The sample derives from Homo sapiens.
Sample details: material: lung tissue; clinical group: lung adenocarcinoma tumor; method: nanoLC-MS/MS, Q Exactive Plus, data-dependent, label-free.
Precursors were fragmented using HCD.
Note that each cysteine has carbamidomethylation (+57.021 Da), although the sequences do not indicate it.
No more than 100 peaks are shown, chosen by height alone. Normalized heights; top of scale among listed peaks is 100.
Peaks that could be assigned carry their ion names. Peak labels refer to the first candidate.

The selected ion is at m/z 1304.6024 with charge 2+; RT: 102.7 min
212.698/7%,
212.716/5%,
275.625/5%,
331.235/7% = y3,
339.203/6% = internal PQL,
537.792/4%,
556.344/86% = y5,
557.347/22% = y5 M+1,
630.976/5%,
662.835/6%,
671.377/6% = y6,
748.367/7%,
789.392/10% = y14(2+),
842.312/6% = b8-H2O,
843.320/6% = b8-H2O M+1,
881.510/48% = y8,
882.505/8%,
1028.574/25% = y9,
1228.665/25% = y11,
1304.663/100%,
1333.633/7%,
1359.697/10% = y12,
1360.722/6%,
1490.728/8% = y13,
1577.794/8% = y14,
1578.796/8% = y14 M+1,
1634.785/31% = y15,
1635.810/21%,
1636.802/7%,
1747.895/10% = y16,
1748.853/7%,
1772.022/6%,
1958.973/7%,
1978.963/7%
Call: NDDGDLTELGSMMAEFPLDPQLAK with an M+1 precursor
Conf.: probable, 90%
Molecular formula: C111H175N27O41S2; Calculated mass: 2606.1880 Da; Share of listed intensity explained: 60%; Bond coverage: 11 of 23; Species: Homo sapiens; Order not shown by the fragments: N1-E8, A14-E15, P17-L18, P20-Q21, L22-K24